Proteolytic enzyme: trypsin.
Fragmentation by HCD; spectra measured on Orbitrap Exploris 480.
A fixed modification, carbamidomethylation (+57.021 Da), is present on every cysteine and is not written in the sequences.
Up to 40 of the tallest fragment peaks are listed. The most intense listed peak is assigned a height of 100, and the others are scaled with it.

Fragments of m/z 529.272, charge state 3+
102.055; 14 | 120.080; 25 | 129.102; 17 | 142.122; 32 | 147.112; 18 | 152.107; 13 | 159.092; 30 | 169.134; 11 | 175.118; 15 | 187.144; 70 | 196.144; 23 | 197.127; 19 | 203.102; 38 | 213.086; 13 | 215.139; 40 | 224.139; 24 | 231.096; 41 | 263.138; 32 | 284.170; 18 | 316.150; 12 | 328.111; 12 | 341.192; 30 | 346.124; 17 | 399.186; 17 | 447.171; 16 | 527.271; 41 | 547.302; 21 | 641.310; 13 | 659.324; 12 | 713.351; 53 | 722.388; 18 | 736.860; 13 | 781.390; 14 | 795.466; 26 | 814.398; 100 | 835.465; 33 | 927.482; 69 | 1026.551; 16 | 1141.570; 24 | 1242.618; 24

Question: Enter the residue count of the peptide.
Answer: 13 residues long.

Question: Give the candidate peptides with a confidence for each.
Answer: LTETDVLTWWGHK, 99%

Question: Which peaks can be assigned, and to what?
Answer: 147.112 = y1, 284.170 = y2, 341.192 = y3, 527.271 = y4, 713.351 = y5, 814.398 = y6, 927.482 = y7, 1026.551 = y8, 1141.570 = y9, 1242.618 = y10, 736.860 = y12^2+, 215.139 = b2, 659.324 = b6, 129.102 = y1-18, 399.186 = y6-17^2+, 197.127 = b2-18, 641.310 = b6-18, 187.144 = a2, 203.102 = TE-28 internal, 213.086 = TE-18 internal, 231.096 = TE internal, 316.150 = TDV internal, 328.111 = ETD-18 internal, 346.124 = ETD internal, 447.171 = TETD internal, 102.055 = imm. E, 159.092 = imm. W

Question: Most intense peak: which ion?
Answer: mz=814.398; ion=y6; description=the last 6 residues (TWWGHK), charge 1+

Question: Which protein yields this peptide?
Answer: Transporter component protein (RL3686, Q1MD04, Rhizobium johnstonii), residues 61 to 73; number of other genes with the same peptide: 9.

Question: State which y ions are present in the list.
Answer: y1, y2, y3, y4, y5, y6, y7, y8, y9, y10 and y12.

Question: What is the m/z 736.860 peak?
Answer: What appears at m/z 736.860 is y12^2+, namely the last 12 residues (TETDVLTWWGHK), charge 2+.